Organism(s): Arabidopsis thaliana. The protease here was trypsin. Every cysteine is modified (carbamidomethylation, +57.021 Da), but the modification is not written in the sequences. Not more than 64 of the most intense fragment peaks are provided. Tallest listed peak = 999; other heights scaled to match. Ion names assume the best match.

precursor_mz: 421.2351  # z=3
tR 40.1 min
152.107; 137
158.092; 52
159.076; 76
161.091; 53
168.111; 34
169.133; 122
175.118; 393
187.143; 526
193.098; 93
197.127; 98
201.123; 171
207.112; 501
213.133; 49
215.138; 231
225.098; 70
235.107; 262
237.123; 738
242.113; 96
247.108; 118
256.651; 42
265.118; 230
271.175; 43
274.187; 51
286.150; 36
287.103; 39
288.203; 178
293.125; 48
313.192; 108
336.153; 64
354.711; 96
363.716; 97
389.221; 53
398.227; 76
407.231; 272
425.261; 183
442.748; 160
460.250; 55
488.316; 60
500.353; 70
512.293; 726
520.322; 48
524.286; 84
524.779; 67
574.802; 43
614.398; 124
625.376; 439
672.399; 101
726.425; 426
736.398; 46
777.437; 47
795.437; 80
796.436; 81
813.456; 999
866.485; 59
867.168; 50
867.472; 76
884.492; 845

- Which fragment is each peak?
  y(1) = 175.12 | y(2) = 288.20 | y(3) = 425.26 | y(3)²⁺ = 213.13 | y(4) = 512.29 | y(4)²⁺ = 256.65 | y(5) = 625.38 | y(5)²⁺ = 313.19 | y(6) = 726.43 | y(6)²⁺ = 363.72 | y(7) = 813.46 | y(7)²⁺ = 407.23 | y(8) = 884.49 | y(8)²⁺ = 442.75 | y(9)²⁺ = 524.29 | y(10)²⁺ = 574.80 | b(2) = 215.14 | y(1)-NH3 = 158.09 | y(2)-NH3 = 271.18 | y(6)-H2O²⁺ = 354.71 | y(7)-H2O = 795.44 | y(7)-NH3 = 796.44 | y(7)-H2O²⁺ = 398.23 | y(8)-H2O = 866.49 | y(8)-NH3 = 867.47 | b(2)-H2O = 197.13 | a(2) = 187.14 | internal AS = 159.08 | internal LS = 201.12 | internal YA-CO = 207.11 | internal SH = 225.10 | internal YA = 235.11 | internal TY-CO = 237.12 | internal TY-H2O = 247.11 | internal TY = 265.12 | internal TYA = 336.15

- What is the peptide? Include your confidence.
  * LTYASTLSHLR | 99%

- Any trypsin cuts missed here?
  It has none.

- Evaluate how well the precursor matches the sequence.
  Using the theoretical m/z of 421.2348, one obtains an error of +0.7 ppm.

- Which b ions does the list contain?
  b2.

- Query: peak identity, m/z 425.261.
  The ion y(3) accounts for m/z 425.261: the last 3 residues (HLR), charge 1+.